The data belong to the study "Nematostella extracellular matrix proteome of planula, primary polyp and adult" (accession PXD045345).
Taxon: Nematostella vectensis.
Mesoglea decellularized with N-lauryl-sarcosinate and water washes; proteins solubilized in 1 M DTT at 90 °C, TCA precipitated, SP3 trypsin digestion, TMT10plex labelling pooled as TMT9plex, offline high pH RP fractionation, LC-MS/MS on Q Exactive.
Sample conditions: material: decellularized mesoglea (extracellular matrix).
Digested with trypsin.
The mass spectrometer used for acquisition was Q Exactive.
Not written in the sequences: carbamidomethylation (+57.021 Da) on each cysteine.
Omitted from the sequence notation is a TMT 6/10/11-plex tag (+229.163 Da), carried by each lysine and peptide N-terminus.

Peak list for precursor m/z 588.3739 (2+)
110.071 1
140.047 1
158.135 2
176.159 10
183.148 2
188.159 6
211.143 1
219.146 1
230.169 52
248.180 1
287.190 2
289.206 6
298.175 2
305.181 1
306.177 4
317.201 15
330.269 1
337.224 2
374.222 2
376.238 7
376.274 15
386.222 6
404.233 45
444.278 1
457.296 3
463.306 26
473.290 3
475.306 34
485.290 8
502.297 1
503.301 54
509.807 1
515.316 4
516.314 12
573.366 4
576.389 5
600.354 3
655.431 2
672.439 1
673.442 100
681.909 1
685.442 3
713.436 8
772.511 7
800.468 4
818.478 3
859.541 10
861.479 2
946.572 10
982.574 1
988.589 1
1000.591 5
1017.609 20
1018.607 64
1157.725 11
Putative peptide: SSVPISK [99%]
Monoisotopic mass: 1174.7327 Da | Share of listed intensity explained: 69% | Bond coverage: 6 of 6 | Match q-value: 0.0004 | Protein: Methylcrotonoyl-CoA carboxylase subunit alpha, mitochondrial (NEMVEDRAFT_v1g162924, A7RUP0) | Residues: 31-37 | Precursor neutral mass: 1174.733 Da
Ions assigned:
ion	m/z
internal PI-28	183.148
internal PI	211.143
intact tag	230.169
a_1	289.206
internal PIS	298.175
b_1	317.201
y_4^2	337.224
a_2	376.238
y_1	376.274
b_2-18	386.222
b_2	404.233
y_2	463.306
a_3	475.306
b_3-18	485.290
b_3	503.301
y_3	576.389
b_4	600.354
y_4-18	655.431
y_4	673.442
a_5	685.442
b_5	713.436
y_5	772.511
b_6	800.468
y_6	859.541